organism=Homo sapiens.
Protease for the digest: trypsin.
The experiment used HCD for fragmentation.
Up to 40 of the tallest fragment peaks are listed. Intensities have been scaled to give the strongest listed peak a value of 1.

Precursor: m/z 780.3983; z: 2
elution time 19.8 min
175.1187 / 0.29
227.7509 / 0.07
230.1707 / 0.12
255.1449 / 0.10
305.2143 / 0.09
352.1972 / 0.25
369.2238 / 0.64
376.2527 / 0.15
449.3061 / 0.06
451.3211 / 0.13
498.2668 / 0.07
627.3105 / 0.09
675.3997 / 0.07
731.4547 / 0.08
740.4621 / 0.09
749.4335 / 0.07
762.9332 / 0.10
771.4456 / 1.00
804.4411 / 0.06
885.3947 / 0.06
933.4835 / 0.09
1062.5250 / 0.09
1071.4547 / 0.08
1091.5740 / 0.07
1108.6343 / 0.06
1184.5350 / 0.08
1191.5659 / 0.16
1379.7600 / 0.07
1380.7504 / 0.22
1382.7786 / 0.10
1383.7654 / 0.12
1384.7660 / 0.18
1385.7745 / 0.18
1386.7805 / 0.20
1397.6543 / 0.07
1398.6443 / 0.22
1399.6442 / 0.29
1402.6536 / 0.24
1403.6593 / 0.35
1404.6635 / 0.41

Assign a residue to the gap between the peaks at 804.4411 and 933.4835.
The two peaks differ by 129.0424; this matches glutamate (E), residue mass 129.0426.

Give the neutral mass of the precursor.
Taking the proton mass 1.00728 off the m/z and then multiplying by 2 gives 1558.782 Da.

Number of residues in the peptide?
Its length is 11 residues.

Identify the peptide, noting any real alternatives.
[+304.2071]-ALGEEEEEPPR (near certain)

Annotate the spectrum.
{"y1": 175.1187, "y2-NH3": 255.1449, "whole tag": 305.2143, "y3-NH3": 352.1972, "y3": 369.2238, "b1": 376.2527, "y4": 498.2668, "y5": 627.3105, "b4": 675.3997, "b5": 804.4411, "y7": 885.3947, "b6": 933.4835, "b7": 1062.5250, "y9": 1071.4547, "y10": 1184.5350, "b8": 1191.5659}

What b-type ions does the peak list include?
b1, b4, b5, b6, b7 and b8.

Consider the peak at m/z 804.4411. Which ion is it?
At m/z 804.4411: b5, corresponding to the first 5 residues (ALGEE), charge 1+.

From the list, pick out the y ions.
y1, y3, y4, y5, y7, y9 and y10.

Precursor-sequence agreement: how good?
We calculate m/z 780.3973, so the error is +1.3 ppm.